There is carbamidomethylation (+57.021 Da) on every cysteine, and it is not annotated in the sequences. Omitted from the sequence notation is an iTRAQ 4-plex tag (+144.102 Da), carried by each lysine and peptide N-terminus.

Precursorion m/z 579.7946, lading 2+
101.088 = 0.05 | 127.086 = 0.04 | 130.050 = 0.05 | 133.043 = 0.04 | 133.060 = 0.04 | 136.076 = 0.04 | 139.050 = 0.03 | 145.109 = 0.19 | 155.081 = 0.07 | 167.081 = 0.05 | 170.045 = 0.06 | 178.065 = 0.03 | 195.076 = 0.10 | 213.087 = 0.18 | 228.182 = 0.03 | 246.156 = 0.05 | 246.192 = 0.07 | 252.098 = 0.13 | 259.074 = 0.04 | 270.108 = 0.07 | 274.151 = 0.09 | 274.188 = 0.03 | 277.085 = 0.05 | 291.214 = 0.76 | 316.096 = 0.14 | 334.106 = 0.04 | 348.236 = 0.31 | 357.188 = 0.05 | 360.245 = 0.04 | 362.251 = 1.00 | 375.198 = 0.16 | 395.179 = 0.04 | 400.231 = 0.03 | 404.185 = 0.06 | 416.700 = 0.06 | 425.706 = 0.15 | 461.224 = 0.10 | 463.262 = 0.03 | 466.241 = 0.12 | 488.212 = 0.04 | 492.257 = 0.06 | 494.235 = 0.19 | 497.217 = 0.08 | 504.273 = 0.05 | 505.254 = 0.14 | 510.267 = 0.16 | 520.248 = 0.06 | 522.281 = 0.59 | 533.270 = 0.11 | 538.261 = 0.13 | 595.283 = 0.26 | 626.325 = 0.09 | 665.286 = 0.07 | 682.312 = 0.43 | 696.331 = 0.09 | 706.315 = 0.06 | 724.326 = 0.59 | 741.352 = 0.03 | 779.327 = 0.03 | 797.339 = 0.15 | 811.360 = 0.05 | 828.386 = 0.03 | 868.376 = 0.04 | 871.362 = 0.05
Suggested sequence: SVSDYDGK
Assignment confidence: firm
Calculated monoisotopic mass: 1157.5808 Da | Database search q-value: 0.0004 | Source protein: Protein disulfide-isomerase (P4HB, P07237) | Position in protein: 264-271 | Neutral mass: 1157.575 Da | Stretches of unproven order: S1-V2
Labelled peaks: y1 291.214, y2 348.236, y3 463.262, y4 626.325, y5 741.352, y6 828.386, b4 533.270, b5 696.331, b6 811.360, b7 868.376, y1-NH3 274.188, y5-NH3 724.326, b3-H2O 400.231, immonium Y 136.076, whole tag 145.109

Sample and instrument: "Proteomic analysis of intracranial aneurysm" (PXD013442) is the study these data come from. The biological material was derived from Homo sapiens. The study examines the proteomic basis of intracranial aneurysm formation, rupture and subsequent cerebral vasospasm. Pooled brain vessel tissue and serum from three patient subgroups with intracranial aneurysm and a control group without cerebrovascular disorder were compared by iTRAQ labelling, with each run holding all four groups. Pooled tissue disrupted in liquid nitrogen, lysed in 0.5% SDS/100 mM TEAB, BCA assay; serum pooled and depleted with MARS-14 column; iTRAQ labelling; LC-MS/MS on LTQ Orbitrap. Sample details: material: brain vessel tissue; groups in itraq mix: control and three intracranial aneurysm subgroups (pooled). The proteins were cleaved with trypsin. How were the spectra acquired? On LTQ Orbitrap, using HCD.